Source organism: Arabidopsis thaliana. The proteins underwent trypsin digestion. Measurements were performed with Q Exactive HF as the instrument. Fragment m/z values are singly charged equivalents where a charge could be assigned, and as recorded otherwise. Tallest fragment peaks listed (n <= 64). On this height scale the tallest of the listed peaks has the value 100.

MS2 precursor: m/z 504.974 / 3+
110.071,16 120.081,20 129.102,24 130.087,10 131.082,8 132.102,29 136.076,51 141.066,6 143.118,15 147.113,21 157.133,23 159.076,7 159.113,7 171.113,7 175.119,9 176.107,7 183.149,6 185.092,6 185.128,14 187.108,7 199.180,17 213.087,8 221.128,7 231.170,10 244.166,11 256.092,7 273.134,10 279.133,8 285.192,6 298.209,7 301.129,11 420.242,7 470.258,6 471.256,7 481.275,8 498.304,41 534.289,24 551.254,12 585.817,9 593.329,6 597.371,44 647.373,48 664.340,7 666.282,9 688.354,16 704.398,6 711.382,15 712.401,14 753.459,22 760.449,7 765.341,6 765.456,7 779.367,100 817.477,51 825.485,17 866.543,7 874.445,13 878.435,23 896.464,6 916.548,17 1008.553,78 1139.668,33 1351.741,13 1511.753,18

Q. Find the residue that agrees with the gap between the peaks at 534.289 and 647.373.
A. Subtraction gives 113.084, which matches the residue mass of leucine or isoleucine (L/I) (113.084).

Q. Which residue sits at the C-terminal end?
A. The residue is lysine (K).

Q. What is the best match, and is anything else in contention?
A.
1. KAVQAVVGILNSSVK 0.99

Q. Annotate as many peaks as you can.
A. 817.477 = y8; 647.373 = y6; 597.371 = b6; 498.304 = b5; 534.289 = y5; 129.102 = y1-H2O; 753.459 = b8; 147.113 = y1; 916.548 = y9; 130.087 = y1-NH3; 481.275 = b5-NH3; 420.242 = y4; 866.543 = b9; 760.449 = y7

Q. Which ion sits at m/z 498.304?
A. The signal at m/z 498.304 is annotated b5: the first 5 residues (KAVQA), charge 1+.

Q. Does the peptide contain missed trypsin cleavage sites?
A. Missed sites: 1, after K1.

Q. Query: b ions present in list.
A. b5, b6, b8 and b9.